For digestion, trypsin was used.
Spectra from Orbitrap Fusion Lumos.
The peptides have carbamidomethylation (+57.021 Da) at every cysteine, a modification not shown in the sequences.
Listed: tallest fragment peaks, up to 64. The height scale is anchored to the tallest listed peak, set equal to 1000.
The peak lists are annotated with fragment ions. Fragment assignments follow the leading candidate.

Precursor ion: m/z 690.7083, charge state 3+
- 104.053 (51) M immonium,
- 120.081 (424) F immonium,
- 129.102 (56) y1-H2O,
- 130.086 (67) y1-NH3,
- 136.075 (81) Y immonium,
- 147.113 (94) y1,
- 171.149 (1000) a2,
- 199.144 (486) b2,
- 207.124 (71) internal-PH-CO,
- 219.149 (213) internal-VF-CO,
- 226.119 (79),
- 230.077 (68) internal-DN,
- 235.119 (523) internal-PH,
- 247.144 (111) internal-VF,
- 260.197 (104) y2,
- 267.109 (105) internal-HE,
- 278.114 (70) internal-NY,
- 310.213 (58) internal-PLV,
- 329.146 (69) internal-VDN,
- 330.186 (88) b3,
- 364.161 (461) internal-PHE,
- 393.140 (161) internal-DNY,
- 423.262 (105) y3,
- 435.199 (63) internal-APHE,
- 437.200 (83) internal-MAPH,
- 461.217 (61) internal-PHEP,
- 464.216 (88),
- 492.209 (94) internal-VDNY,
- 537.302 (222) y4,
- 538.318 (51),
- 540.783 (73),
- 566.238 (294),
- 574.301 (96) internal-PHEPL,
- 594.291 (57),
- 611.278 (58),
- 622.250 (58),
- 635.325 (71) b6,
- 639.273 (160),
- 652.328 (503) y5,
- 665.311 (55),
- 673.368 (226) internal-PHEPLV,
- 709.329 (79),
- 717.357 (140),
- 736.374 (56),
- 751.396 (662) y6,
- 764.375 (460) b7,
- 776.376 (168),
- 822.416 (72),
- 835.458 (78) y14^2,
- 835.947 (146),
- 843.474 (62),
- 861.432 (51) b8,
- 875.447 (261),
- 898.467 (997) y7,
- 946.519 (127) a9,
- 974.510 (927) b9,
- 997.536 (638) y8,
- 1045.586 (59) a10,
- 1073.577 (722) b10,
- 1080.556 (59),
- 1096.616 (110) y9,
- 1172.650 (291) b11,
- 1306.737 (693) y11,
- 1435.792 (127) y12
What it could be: {"VVMAPHEPLVVFVDNYIK": 0.99}
Elemental formula: C98H152N22O25S; Calculated monoisotopic mass: 2069.1020 Da; Bond coverage: 15 of 17; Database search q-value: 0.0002; Neutral mass: 2069.103 Da